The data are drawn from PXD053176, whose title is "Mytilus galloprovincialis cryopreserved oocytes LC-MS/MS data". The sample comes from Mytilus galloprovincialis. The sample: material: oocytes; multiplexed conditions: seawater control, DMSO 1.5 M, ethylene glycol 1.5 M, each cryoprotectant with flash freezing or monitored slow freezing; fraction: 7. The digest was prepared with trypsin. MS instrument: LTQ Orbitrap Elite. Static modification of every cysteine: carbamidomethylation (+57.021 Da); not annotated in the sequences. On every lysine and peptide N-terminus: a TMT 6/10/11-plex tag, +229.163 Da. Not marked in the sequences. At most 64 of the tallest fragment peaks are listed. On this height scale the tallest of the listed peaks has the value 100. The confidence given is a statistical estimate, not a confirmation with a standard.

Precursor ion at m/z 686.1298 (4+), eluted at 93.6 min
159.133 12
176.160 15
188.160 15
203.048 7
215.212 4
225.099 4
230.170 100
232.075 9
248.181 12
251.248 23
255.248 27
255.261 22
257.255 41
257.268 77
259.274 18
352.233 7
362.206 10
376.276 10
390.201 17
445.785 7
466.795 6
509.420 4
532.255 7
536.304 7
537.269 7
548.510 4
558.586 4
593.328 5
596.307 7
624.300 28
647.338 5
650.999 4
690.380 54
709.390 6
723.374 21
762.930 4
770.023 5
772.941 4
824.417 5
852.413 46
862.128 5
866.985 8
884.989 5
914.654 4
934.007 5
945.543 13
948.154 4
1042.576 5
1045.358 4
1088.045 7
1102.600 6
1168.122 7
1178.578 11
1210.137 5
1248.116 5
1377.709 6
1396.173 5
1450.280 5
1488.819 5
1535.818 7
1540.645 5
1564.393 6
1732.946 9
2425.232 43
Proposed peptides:
1. CFSVEPVKECKPGCK (prob. 99%)
Mods: only the fixed ones
Intensity explained: 39%
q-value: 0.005
Organism: Mytilus galloprovincialis
Neutral mass: 2740.490 Da
Cleavage: one end was not made by the enzyme
Annotation: y1 376.276, y2 536.304, y3 593.328, y4 690.380, y10^2+ 945.543, b1 390.201, b2 537.269, b3 624.300, b4 723.374, b5 852.413, a1 362.206, a3 596.307, a5 824.417, internal-KEC 647.338, cleaved tag 230.170